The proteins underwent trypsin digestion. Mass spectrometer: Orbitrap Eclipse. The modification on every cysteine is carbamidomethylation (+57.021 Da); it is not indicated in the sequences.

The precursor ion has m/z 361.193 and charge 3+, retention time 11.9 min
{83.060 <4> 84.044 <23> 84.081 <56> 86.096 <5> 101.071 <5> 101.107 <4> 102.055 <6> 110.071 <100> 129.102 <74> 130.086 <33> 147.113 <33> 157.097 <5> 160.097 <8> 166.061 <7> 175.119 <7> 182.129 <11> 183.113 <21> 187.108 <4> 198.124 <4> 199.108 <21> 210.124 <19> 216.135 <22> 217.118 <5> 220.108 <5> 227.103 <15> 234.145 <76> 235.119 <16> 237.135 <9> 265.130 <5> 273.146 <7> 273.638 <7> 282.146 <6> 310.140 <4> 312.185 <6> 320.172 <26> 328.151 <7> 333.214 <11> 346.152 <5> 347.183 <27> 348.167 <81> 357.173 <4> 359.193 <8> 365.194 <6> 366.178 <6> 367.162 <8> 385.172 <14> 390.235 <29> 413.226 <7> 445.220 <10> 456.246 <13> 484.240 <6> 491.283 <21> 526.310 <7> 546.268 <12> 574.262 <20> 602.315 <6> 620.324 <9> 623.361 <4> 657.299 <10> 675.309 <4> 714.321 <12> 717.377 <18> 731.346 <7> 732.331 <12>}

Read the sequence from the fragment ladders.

Charge 3+ and m/z 361.193 put the neutral mass of the precursor at 1080.557 Da.

Here is the y series, read from the C-terminus and starting from water plus a proton (19.018):
y1 147.113: +128.095 = K
y2 234.145: +87.032 = S
y3 333.214: +99.069 = V
y4 390.235: +57.021 = G
y5 491.283: +101.048 = T
y6 620.324: +129.041 = E
y7 717.377: +97.053 = P
Whole peptide (MH+) minus the last y ion: 364.19 = an unassigned stretch

Sequence with mass gaps: <364.19>PETGVSK.

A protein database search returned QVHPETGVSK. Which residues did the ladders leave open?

QVH weighs 364.186, for the gap of 364.19.
Peptide mass: 1080.556 Da (calculated).

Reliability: 99%
Fragment assignments: {"147.113": "y1", "234.145": "y2", "333.214": "y3", "390.235": "y4", "491.283": "y5", "620.324": "y6", "717.377": "y7", "359.193": "y7²⁺", "365.194": "b3", "129.102": "y1-H2O", "130.086": "y1-NH3", "216.135": "y2-H2O", "217.118": "y2-NH3", "187.108": "y4-NH3²⁺", "602.315": "y6-H2O", "210.124": "b2-H2O", "347.183": "b3-H2O", "348.167": "b3-NH3", "445.220": "b4-NH3", "574.262": "b5-NH3", "675.309": "b6-NH3", "731.346": "b7-H2O", "732.331": "b7-NH3", "366.178": "b7-H2O²⁺", "101.071": "a1", "157.097": "int(GV)", "199.108": "int(PE-CO)", "227.103": "int(PE)", "235.119": "int(HP)", "237.135": "int(VH)", "310.140": "int(PET-H2O)", "328.151": "int(PET)", "385.172": "int(PETG)", "484.240": "int(PETGV)", "84.044": "imm(E-H2O)", "84.081": "imm(K-NH3)", "101.107": "imm(K)", "102.055": "imm(E)", "110.071": "imm(H)"}